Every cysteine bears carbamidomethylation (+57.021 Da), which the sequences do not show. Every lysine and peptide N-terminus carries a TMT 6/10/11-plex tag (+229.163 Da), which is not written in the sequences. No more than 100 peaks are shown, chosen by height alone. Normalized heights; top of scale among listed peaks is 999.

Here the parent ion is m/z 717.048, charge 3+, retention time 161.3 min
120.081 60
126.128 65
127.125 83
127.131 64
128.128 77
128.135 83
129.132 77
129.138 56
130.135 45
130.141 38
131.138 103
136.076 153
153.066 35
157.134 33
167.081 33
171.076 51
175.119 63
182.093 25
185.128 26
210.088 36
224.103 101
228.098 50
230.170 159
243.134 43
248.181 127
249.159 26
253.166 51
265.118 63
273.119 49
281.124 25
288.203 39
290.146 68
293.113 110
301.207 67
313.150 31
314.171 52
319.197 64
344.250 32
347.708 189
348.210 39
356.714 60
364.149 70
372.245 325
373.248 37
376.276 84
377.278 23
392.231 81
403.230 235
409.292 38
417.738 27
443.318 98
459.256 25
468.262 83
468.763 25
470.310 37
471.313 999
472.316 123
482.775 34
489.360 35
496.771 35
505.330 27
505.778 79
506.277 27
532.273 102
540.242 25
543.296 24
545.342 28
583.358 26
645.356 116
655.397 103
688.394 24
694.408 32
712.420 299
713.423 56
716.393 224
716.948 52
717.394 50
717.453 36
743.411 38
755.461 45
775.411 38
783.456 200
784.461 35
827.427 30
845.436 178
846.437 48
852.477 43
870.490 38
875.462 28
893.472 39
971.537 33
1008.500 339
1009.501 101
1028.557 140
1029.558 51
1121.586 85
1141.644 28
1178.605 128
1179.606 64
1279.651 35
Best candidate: AAVPSGASTGIYEALELRD (near certain)
Mods: only the fixed ones; Elemental formula: C91[13C]4H154N23[15N]O32; Bonds covered: 15 of 18; Termini: one end was not made by the enzyme; Order taken from the database: P4-S5, E13-A14, R18-D19
Peak identities: tag reporter at 126.128, tag reporter at 127.125, tag reporter at 127.131, tag reporter at 128.128, tag reporter at 128.135, tag reporter at 129.132, tag reporter at 129.138, tag reporter at 130.135, tag reporter at 130.141, tag reporter at 131.138, immonium Y at 136.076, int(AL-CO) at 157.134, int(AL) at 185.128, intact tag at 230.170, int(LE) at 243.134, int(YE-CO) at 265.118, y2-NH3 at 273.119, y2 at 290.146, int(YE) at 293.113, b1 at 301.207, int(PSGA) at 313.150, int(EAL) at 314.171, a2 at 344.250, int(YEA) at 364.149, b2 at 372.245, b2 isotope at 373.248, y3 at 403.230, a3 at 443.318, b3 at 471.313, b3 isotope at 472.316, y4 at 532.273, y5 at 645.356, b5 at 655.397, b6-H2O at 694.408, b6 at 712.420, b6 isotope at 713.423, a7 at 755.461, b7 at 783.456, b7 isotope at 784.461, y7-H2O at 827.427, y7 at 845.436, y7 isotope at 846.437, b8-H2O at 852.477, b8 at 870.490, b9 at 971.537, y8 at 1008.500, y8 isotope at 1009.501, b10 at 1028.557, b10 isotope at 1029.558, y9 at 1121.586, b11 at 1141.644, y10 at 1178.605, y10 isotope at 1179.606, y11 at 1279.651

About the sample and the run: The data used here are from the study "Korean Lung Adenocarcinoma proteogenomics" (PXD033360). Species sampled: Homo sapiens. Protease: trypsin. Acquisition: HCD on Q Exactive.